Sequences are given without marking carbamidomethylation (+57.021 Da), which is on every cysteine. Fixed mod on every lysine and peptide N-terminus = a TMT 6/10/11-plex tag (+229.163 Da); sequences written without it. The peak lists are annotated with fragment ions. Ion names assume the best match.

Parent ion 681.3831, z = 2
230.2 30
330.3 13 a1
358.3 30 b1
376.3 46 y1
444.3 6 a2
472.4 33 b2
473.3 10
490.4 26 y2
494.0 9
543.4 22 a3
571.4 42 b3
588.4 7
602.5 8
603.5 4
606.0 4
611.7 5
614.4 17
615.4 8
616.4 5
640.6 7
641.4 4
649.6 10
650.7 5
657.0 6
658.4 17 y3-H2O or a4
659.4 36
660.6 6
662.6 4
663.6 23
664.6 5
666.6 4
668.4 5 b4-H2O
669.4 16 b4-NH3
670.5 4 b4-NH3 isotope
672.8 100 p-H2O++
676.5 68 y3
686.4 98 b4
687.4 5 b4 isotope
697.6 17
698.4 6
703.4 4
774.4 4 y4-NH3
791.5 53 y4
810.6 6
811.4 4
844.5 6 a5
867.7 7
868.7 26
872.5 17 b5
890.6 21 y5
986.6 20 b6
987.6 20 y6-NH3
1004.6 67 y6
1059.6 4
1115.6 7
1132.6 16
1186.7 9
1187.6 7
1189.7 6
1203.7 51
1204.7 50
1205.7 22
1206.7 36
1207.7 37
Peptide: QNVDWNK
Match confidence: 0.99
Modified residues: only the fixed ones
Mass error: +0.8 ppm
Share of listed intensity explained: 58%
Precursor neutral mass: 1360.752 Da
Residues whose order the peaks leave open: none

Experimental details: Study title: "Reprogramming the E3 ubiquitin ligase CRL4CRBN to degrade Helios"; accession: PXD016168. The sample analysed here came from Homo sapiens. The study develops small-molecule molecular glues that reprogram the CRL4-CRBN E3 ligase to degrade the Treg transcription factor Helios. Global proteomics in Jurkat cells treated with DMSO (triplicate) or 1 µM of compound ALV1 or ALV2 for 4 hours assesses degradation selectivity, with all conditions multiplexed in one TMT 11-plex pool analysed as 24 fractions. Enzyme used for proteolysis: trypsin. Peptides were fragmented with CID and the spectra were recorded on Orbitrap Fusion Lumos. Fragments were measured at unit resolution, so match them within 0.5 m/z.